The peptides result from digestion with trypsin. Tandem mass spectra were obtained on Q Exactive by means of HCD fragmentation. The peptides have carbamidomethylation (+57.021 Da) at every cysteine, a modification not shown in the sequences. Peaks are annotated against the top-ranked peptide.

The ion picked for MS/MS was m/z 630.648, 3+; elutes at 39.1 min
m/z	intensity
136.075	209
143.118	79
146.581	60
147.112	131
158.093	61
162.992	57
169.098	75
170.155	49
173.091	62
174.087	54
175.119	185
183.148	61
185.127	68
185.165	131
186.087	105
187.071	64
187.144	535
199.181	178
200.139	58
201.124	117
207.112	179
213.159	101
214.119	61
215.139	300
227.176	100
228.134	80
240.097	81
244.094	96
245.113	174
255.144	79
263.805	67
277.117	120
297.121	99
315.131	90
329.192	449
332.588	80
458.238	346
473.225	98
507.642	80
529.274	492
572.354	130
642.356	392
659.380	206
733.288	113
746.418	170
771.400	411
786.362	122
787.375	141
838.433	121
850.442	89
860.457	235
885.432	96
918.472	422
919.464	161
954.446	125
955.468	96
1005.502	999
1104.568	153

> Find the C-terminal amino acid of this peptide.
Arginine, i.e. R.

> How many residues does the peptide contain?
Number of residues: 17.

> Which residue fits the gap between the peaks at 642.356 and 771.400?
For a gap of 129.044, the match is glutamate (E), with residue mass 129.043.

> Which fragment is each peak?
158.09 y1-NH3+ | 175.12 y1+ | 185.13 int IA | 186.09 int GQ | 187.07 int EG | 187.14 a2+ | 200.14 int QV-CO | 215.14 b2+ | 228.13 int QV | 255.14 y2-NH3+ | 277.12 int FE | 297.12 int EGQ-H2O | 315.13 int EGQ | 329.19 y3+ | 458.24 y4+ | 473.23 b4+ | 529.27 y5+ | 642.36 y6+ | 771.40 y7+ | 786.36 b7+ | 885.43 b8+ | 918.47 y8+ | 954.45 b9-H2O+ | 1005.50 y9+ | 1104.57 y10+

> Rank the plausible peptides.
TLEEGQQVSFEIAEGPR - 99%

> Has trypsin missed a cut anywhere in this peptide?
None present.

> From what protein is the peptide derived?
Cold-shock DNA-binding domain protein (ANACAC_00103, B0M9E0, Anaerostipes caccae), residues 40 to 56.